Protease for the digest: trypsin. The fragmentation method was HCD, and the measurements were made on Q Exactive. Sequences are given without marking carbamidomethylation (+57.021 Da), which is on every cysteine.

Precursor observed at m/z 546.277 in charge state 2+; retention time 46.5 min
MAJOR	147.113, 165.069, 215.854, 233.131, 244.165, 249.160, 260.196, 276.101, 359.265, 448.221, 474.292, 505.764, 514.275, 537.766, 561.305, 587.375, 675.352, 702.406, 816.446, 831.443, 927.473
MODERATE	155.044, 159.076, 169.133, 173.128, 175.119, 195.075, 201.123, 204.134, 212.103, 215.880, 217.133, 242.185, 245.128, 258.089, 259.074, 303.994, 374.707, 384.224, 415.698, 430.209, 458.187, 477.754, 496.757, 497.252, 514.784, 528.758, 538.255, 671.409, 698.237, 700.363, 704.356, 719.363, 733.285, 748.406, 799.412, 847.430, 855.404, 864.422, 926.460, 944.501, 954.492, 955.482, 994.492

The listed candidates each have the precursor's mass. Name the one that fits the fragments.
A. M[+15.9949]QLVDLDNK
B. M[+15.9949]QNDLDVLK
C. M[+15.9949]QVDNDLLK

B

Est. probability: 99%
Peak identities: 147.11 = y(1); 816.45 = y(7); 260.20 = y(2); 514.28 = prec-64(2+); 702.41 = y(6); 359.27 = y(3); 927.47 = y(8)-17; 474.29 = y(4); 587.38 = y(5); 276.10 = b(2); 212.10 = b(2)-64; 733.29 = b(6); 458.19 = internal-NDLD; 944.50 = y(8); 799.41 = y(7)-17; 259.07 = b(2)-17; 258.09 = b(2)-18; 242.19 = y(2)-18